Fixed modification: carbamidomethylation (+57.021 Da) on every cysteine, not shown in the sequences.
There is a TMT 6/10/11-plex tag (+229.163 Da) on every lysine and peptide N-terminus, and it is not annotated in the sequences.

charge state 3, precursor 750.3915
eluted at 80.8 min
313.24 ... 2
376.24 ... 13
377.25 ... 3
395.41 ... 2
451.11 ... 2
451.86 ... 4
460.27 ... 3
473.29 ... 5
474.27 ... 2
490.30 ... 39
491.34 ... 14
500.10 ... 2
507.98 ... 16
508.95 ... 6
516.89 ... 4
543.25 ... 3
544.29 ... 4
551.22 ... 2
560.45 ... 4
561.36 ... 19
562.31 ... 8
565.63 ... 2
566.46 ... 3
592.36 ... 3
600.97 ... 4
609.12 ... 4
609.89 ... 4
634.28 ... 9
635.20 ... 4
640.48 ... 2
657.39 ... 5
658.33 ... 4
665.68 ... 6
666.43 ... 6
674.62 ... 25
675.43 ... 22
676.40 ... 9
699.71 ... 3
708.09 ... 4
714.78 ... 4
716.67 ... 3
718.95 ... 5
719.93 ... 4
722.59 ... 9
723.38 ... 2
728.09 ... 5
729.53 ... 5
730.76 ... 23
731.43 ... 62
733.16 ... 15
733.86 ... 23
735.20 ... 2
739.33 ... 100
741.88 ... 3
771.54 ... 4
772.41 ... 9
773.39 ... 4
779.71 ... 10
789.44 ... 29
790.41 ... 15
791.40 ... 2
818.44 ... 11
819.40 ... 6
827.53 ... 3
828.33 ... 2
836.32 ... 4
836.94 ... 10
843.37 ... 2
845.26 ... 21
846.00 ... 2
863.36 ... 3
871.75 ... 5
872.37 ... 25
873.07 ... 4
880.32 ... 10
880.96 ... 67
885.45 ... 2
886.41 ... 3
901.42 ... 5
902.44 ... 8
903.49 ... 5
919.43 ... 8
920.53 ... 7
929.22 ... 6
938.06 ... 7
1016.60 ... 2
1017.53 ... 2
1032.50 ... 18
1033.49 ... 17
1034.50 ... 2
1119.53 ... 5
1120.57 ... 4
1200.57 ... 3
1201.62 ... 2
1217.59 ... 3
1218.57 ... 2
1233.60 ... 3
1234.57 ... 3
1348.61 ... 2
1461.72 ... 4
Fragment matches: 376.24 -> y1 +K; 490.30 -> y2 +N; 561.36 -> y3 +A; 675.43 -> y4 +N; 789.44 -> y5 +N; 1016.60 -> y7 +NL; 1217.59 -> y9 +SN; 634.28 -> b3 +ECD; 818.44 -> b5 +IA; 919.43 -> b6 +T; 1032.50 -> b7 +L; 1119.53 -> b8 +S; 1233.60 -> b9 +N; 674.62 -> b10^2+ +N; 730.76 -> b11^2+ +L; 845.26 -> b13^2+ +NN; 880.32 -> b14^2+ +A; 473.29 -> y2-17; 544.29 -> y3-17; 772.41 -> y5-17; 885.45 -> y6-17; 901.42 -> b6-18; 377.25 -> y1 iso1; 491.34 -> y2 iso1; 562.31 -> y3 iso1; 635.20 -> b3 iso1; 676.40 -> y4 iso1; 773.39 -> y5-17 iso1; 819.40 -> b5 iso1; 1120.57 -> b8 iso1; 1218.57 -> y9 iso1
Peptide matches:
* ECDIATLSNNLNNANK [very high, 99%]
Elemental formula: C87[13C]8H159N25[15N]2O33S; Monoisotopic mass: 2248.1523 Da; Precursor error: +0.1 ppm; Intensity explained: 37%; Backbone bonds with an ion: 12 of 15; Neutral mass: 2248.153 Da; Order not shown by the fragments: E1-D3, I4-A5

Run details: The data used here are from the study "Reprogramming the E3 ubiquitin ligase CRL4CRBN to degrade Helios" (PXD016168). Species of origin: Homo sapiens. Sample details: run type: fraction series; strain: Jurkat; material: cells; health: T-cell acute lymphoblastic leukemia cell line; time: 4 hours; tmt channels: vehicle (DMSO) x3, ALV1 1 µM, ALV2 1 µM; fraction: 6. The peptides result from digestion with trypsin. Measured on Orbitrap Fusion Lumos (CID). MS2 resolution: low (0.5 m/z tolerance).